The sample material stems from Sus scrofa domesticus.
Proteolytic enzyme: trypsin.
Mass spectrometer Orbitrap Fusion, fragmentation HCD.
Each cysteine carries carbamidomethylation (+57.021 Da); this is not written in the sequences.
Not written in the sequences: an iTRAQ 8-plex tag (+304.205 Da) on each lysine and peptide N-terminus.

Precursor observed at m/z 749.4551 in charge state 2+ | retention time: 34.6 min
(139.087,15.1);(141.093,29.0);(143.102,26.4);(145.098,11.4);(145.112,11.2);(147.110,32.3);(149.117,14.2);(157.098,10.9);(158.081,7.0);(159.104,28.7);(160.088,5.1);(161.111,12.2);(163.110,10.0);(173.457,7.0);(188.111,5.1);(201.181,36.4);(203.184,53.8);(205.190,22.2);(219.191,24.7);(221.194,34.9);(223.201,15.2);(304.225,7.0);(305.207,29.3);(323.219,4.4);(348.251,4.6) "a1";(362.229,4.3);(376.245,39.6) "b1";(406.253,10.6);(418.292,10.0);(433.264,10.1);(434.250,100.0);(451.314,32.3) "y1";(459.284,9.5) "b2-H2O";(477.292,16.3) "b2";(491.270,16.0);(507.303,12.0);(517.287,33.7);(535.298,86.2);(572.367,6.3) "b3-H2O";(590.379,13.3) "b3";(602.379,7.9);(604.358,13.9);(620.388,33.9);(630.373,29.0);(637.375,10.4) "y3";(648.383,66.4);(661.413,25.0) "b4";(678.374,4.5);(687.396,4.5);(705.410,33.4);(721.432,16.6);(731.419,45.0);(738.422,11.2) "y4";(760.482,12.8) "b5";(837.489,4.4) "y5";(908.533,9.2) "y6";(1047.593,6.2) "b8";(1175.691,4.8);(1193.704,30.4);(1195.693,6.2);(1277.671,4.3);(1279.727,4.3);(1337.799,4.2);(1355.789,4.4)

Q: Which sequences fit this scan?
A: ATIAVTGEK (high, 99%)